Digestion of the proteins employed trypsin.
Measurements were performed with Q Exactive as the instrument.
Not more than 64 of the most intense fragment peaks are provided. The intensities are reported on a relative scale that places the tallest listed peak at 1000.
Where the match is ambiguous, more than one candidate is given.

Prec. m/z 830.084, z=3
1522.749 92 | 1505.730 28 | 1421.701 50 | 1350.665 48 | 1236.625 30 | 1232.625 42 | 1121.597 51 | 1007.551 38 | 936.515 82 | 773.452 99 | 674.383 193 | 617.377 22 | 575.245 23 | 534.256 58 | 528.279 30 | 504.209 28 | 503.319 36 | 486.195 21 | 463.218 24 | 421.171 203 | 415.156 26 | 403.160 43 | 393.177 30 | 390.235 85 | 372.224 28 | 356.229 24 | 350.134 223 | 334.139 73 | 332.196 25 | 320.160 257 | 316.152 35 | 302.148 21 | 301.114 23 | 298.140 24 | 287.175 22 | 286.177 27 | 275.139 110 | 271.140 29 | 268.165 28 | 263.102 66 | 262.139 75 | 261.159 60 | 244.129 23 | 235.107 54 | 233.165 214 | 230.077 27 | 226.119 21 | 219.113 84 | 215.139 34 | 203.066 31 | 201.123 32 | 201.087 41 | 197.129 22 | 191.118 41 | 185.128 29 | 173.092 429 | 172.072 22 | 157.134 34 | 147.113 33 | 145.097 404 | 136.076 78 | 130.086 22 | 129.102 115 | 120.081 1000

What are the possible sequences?
- TAFISDFAITANDNAYVGNIKDK: 0.99

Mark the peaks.
imm F at 120.081 | b(2) at 173.092 | a(2) at 145.097 | b(3) at 320.160 | int(SDF) at 350.134 | int(FI-CO) at 233.165 | int(SDFA) at 421.171 | y(6) at 674.383 | y(1)-H2O at 129.102 | y(7) at 773.452 | y(14) at 1522.749 | y(3) at 390.235 | int(AF) at 219.113 | y(8) at 936.515 | imm Y at 136.076 | y(2) at 262.139 | int(DFA) at 334.139 | int(DF) at 263.102 | int(FI) at 261.159 | int(AY) at 235.107 | y(10) at 1121.597 | y(13) at 1421.701 | y(12) at 1350.665 | int(AF-CO) at 191.118 | y(9) at 1007.551 | y(4) at 503.319 | int(ISD) at 316.152 | int(AI-CO) at 157.134 | int(IT) at 215.139 | y(1) at 147.113 | int(IS) at 201.123 | int(SD) at 203.066 | y(11) at 1236.625 | int(AI) at 185.128 | int(VGN) at 271.140 | int(AIT-H2O) at 268.165 | y(3)-H2O at 372.224 | y(14)-NH3 at 1505.730 | int(ND) at 230.077 | int(AIT) at 286.177 | int(ANDN) at 415.156 | int(AFI) at 332.196 | int(FISD) at 463.218 | int(NIK) at 356.229 | int(ISD-H2O) at 298.140 | y(2)-H2O at 244.129 | int(AND) at 301.114 | y(1)-NH3 at 130.086 | int(GN) at 172.072 | int(IT-H2O) at 197.129 | b(3)-H2O at 302.148

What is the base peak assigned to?
Ion imm F is the peak at m/z 120.081: the immonium ion of phenylalanine.

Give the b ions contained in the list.
b2 and b3.